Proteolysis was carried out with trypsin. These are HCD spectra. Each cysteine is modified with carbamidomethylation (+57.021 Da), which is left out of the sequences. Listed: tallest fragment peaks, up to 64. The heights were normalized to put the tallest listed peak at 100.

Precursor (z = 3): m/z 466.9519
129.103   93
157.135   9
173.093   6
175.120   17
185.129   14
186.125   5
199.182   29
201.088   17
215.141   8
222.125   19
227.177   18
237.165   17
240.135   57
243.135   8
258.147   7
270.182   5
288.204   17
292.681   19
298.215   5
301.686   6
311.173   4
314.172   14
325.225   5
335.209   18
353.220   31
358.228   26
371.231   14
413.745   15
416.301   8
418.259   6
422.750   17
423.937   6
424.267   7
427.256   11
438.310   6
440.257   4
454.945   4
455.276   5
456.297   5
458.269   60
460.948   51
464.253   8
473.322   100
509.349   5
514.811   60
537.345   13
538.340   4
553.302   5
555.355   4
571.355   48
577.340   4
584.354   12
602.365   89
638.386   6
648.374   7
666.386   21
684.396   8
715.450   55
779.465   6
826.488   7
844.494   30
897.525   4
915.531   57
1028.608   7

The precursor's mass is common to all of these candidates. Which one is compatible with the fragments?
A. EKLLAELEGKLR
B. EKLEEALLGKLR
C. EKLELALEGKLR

A fits best.

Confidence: 0.99
Assignments: 175.12: y1 +R; 288.20: y2 +L; 416.30: y3 +K; 473.32: y4 +G; 237.17: y4^2; 602.37: y5 +E; 301.69: y5^2; 715.45: y6 +L; 358.23: y6^2; 844.49: y7 +E; 422.75: y7^2; 915.53: y8 +A; 458.27: y8^2; 1028.61: y9 +L; 514.81: y9^2; 571.36: y10^2 +L; 423.94: y11^3 +K; 258.15: b2 +EK; 371.23: b3 +L; 555.36: b5 +LA; 684.40: b6 +E; 456.30: y4-17; 584.35: y5-18; 292.68: y5-18^2; 826.49: y7-18; 413.75: y7-18^2; 897.53: y8-18; 240.14: b2-18; 353.22: b3-18; 537.35: b5-18; 666.39: b6-18; 779.47: b7-18; 460.95: parent-18^3; 157.14: LA-28 internal; 173.09: AE-28 internal; 185.13: LA internal; 186.13: GK internal; 199.18: LL-28 internal; 201.09: AE internal; 215.14: EL-28 internal; 227.18: LL internal; 243.14: EL internal; 298.22: LLA internal; 314.17: LAE internal; 427.26: LLAE internal; 424.27: y11^3+i